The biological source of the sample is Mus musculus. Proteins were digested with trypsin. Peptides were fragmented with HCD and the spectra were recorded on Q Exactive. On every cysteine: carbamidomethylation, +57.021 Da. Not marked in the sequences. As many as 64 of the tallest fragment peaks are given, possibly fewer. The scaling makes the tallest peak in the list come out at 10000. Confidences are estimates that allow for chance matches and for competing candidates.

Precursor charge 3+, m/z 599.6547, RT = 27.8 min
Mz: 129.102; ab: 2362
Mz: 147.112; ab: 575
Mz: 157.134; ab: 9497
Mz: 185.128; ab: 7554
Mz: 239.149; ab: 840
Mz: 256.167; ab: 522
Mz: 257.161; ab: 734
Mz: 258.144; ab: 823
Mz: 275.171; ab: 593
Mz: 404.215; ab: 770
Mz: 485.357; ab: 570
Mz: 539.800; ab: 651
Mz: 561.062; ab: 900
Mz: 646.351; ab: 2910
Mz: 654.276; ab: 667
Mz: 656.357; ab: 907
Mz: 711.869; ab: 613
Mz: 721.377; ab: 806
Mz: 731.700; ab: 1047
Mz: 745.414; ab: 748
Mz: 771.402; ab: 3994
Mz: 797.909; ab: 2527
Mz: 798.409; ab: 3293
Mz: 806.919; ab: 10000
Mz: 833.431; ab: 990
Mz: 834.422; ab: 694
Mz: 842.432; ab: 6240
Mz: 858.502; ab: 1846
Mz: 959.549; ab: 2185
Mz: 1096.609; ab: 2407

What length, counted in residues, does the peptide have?
Length: 15 residues.

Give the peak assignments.
147.112 y1 +K | 275.171 y2 +Q | 404.215 y3 +E | 646.351 y4 +K(gg) | 745.414 y5 +V | 858.502 y6 +L | 959.549 y7 +T | 1096.609 y8 +H | 656.357 y10(2+) +NT | 771.402 y12(2+) +TE | 806.919 y13(2+) +A | 842.432 y14(2+) +A | 185.128 b2 +LA | 256.167 b3 +A | 129.102 y1-H2O | 257.161 y2-H2O | 258.144 y2-NH3 | 539.800 y8-H2O(2+) | 711.869 y11-H2O(2+) | 797.909 y13-H2O(2+) | 798.409 y13-NH3(2+) | 833.431 y14-H2O(2+) | 157.134 a2

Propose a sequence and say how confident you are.
LAATENTHTLVK(gg)EQK
Estimated confidence: 0.99

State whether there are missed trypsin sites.
No missed cleavages.